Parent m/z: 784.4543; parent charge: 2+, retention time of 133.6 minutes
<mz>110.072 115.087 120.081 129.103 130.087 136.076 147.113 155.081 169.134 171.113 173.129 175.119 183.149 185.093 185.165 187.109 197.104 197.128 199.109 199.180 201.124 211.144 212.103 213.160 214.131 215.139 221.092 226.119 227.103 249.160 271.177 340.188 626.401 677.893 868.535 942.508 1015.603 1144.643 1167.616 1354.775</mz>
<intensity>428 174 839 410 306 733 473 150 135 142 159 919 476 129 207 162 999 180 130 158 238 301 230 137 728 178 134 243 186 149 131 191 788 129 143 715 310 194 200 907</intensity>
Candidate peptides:
* GRPLEFLEPQILR (99%)
PTMs: none; Molecular formula: C72H118N20O19; Calculated mass: 1566.8882 Da; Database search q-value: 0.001; Source protein: Small ribosomal subunit protein uS9 (rps-16, Q22054); Position in protein: 34-46; Taxon: Caenorhabditis elegans; Specificity: one end was not made by the enzyme; Residues the ladder does not order: G1-R2, P3-L4, L7-E8, P9-Q10
What each peak is: 175.12 = y1, 626.40 = y5, 868.54 = y7, 1015.60 = y8, 1144.64 = y9, 1354.78 = y11, 677.89 = y11^2, 214.13 = b2, 942.51 = b8, 1167.62 = b10, 271.18 = y2-NH3, 197.10 = b2-NH3, 183.15 = int. PL-CO, 199.11 = int. EP-CO, 211.14 = int. PL, 226.12 = int. PQ, 227.10 = int. EP, 340.19 = int. PLE, 120.08 = immonium F

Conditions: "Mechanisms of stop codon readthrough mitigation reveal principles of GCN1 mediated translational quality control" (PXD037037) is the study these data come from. Species in the dataset: Caenorhabditis elegans and Homo sapiens. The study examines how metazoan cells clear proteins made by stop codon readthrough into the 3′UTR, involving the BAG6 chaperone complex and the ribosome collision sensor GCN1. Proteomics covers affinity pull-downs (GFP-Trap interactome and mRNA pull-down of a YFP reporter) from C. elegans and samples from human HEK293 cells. Enzyme used for proteolysis: trypsin. Note that the data were acquired on Q Exactive HF with HCD fragmentation.